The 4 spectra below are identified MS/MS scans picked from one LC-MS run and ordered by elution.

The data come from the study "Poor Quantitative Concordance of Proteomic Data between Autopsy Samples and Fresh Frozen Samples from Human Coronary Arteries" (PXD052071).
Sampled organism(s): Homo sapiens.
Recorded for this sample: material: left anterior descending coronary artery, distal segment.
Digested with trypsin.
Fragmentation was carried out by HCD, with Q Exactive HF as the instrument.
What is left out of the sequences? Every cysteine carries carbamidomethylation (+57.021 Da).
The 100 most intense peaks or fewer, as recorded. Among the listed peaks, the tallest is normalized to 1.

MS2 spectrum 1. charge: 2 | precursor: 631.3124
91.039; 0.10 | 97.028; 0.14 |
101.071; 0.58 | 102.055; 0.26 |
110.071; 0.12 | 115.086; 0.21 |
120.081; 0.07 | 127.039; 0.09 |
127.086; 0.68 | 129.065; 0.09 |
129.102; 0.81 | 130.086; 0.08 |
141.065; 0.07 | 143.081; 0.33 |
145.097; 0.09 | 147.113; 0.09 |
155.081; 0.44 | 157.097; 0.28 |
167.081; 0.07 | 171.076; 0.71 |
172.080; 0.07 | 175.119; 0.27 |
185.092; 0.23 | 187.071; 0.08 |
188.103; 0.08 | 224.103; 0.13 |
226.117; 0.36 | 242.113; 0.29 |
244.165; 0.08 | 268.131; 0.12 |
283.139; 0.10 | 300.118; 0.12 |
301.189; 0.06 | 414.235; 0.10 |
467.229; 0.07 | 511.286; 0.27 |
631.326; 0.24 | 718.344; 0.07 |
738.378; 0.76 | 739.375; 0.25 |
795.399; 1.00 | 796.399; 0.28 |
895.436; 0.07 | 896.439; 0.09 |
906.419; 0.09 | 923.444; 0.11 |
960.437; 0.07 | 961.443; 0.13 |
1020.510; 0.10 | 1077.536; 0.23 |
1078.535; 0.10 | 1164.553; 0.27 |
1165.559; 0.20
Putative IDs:
1) SPGPPSPPSEGPR | fairly high
Precursor mass error: +0.3 ppm
Explained intensity: 17%
Cleavages seen: 3 of 12
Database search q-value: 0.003
Neutral mass: 1260.610 Da
Annotation: 175.119 y1, 1020.510 y10, 1077.536 y11, 185.092 b2, 242.113 b3, 167.081 b2-H2O, 224.103 b3-H2O, 157.097 a2, 102.055 imm(E), 1078.535 y11 iso1

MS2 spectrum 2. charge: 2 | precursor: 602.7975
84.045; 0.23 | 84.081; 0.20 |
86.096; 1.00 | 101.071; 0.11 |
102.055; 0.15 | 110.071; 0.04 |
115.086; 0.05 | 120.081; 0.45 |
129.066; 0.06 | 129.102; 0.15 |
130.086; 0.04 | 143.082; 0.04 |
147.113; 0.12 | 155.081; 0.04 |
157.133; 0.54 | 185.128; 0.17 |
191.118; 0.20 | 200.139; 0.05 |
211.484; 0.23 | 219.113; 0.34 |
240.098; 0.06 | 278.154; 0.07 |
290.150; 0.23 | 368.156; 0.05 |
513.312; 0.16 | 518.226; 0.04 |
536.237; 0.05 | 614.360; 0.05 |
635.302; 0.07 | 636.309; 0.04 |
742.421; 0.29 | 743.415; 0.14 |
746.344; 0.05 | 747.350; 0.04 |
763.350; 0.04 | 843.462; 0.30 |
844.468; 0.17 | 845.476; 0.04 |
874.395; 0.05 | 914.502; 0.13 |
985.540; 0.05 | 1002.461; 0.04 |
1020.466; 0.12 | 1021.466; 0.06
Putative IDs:
1) ALEQQVEEMK | high
Precursor mass error: -0.1 ppm
Explained intensity: 51%
Cleavages seen: 5 of 9
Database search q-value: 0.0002
Neutral mass: 1203.580 Da
Annotation: 147.113 y1, 278.154 y2, 536.237 y4, 635.302 y5, 1020.466 y8, 185.128 b2, 129.102 y1-H2O, 130.086 y1-NH3, 518.226 y4-H2O, 746.344 y6-NH3, 874.395 y7-NH3, 1002.461 y8-H2O, 157.133 a2, 84.045 imm(E-H2O), 84.081 imm(K-NH3), 86.096 imm(L/I), 101.071 imm(Q), 102.055 imm(E), 636.309 y5 iso1, 747.350 y6-NH3 iso1, 1021.466 y8 iso1

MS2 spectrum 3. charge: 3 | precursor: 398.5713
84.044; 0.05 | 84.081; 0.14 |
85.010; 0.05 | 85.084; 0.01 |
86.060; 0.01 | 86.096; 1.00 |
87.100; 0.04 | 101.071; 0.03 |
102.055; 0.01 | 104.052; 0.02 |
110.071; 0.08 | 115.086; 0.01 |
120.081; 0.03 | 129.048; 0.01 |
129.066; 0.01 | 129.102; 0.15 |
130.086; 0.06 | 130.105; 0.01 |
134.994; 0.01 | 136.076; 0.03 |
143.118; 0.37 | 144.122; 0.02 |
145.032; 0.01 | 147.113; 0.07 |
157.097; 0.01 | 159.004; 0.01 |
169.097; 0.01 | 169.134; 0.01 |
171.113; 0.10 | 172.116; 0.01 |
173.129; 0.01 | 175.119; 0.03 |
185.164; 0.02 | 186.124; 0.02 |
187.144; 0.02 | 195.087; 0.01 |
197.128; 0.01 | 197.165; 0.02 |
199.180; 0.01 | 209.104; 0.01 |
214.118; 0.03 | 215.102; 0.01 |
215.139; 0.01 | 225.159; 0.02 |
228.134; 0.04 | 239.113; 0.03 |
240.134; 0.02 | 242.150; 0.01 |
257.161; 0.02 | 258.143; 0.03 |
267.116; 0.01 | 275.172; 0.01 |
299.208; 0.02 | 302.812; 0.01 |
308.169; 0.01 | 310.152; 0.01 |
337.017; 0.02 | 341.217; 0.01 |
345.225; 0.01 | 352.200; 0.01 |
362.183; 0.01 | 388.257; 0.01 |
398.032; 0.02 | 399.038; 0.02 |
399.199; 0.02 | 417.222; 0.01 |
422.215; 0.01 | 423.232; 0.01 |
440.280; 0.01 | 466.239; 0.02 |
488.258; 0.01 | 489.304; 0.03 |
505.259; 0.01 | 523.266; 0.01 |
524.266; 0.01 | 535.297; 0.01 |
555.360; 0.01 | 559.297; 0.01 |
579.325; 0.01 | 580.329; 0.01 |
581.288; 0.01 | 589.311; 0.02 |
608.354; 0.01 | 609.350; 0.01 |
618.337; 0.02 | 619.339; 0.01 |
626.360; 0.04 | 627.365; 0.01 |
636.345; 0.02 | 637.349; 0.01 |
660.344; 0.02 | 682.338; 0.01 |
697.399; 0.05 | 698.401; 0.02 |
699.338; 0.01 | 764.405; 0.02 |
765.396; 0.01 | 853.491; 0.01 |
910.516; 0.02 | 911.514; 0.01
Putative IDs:
1) GLLGGVAHTLQK | high
Precursor mass error: -0.6 ppm
Explained intensity: 77%
Cleavages seen: 9 of 11
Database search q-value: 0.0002
Neutral mass: 1192.692 Da
Annotation: 147.113 y1, 275.172 y2, 388.257 y3, 489.304 y4, 626.360 y5, 697.399 y6, 853.491 y8, 910.516 y9, 171.113 b2, 341.217 b4, 129.102 y1-H2O, 130.086 y1-NH3, 257.161 y2-H2O, 258.143 y2-NH3, 608.354 y5-H2O, 143.118 a2, 157.097 internal-GV, 187.144 internal-TL-CO, 197.128 internal-TL-H2O, 209.104 internal-AH, 214.118 internal-GGV, 215.139 internal-TL, 228.134 internal-LGG, 239.113 internal-HT, 242.150 internal-LQ, 310.152 internal-AHT, 352.200 internal-HTL, 84.044 imm(Q-NH3), 84.081 imm(K-NH3), 86.096 imm(L/I), 101.071 imm(Q), 110.071 imm(H), 85.084 imm(K-NH3) iso1, 87.100 imm(L/I) iso1, 130.105 y1-H2O iso1, 144.122 a2 iso1, 172.116 b2 iso1, 627.365 y5 iso1, 698.401 y6 iso1, 911.514 y9 iso1

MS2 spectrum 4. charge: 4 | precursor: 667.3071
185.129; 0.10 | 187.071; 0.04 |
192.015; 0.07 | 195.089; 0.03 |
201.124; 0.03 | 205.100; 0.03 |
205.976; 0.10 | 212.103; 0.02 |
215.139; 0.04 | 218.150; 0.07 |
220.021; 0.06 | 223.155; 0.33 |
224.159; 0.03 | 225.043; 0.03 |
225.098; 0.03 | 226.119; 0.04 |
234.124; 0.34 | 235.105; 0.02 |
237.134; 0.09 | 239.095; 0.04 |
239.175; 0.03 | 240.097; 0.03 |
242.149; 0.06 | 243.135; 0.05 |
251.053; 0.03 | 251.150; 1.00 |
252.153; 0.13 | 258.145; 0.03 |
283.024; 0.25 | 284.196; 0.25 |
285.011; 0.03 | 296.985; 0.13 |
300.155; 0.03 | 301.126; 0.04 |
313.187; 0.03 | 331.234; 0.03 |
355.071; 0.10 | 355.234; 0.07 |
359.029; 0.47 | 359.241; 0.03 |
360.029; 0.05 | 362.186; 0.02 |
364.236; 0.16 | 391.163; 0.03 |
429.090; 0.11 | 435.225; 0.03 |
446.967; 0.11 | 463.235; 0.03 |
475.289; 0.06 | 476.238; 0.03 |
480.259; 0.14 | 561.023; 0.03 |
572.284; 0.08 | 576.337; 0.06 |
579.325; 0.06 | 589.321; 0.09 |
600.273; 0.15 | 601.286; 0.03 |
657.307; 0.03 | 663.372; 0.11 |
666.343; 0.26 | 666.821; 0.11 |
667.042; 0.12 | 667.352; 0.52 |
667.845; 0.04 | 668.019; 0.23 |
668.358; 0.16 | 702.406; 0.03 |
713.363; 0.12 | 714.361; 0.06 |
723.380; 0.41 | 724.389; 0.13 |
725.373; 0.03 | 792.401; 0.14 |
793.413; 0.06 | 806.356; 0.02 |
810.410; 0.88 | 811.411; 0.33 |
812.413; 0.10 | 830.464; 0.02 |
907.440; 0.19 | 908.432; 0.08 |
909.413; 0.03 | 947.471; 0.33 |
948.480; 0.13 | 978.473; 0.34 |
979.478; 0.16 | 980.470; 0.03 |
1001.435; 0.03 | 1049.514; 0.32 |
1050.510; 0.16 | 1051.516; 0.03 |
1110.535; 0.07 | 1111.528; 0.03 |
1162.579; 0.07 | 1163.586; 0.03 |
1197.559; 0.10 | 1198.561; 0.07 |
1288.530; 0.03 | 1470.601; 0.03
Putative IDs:
1) LHLEGYHGTAGDSMSYHSGSVFSAR | high
Precursor mass error: +0.5 ppm
Explained intensity: 44%
Cleavages seen: 11 of 24
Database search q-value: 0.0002
Neutral mass: 2665.199 Da
Annotation: 480.259 y4, 579.325 y5, 723.380 y7, 810.410 y8, 947.471 y9, 1110.535 y10, 1197.559 y11, 251.150 b2, 364.236 b3, 713.363 b6, 907.440 b8, 463.235 y4-NH3, 792.401 y8-H2O, 223.155 a2, 187.071 internal-EG, 195.089 internal-HG, 215.139 internal-LE-CO, 225.098 internal-HS, 243.135 internal-LE, 300.155 internal-LEG, 224.159 a2 iso1, 252.153 b2 iso1, 714.361 b6 iso1, 724.389 y7 iso1, 811.411 y8 iso1, 812.413 y8 iso2, 948.480 y9 iso1, 1198.561 y11 iso1
Apparently also in the isolation window: GILAADESTGSIAK (2+, m/z 666.85): 218.150 y2, 284.196 b3, 331.234 y3, 355.234 b4, 475.289 y5, 576.337 y6, 663.372 y7, 978.473 y10, 1049.514 y11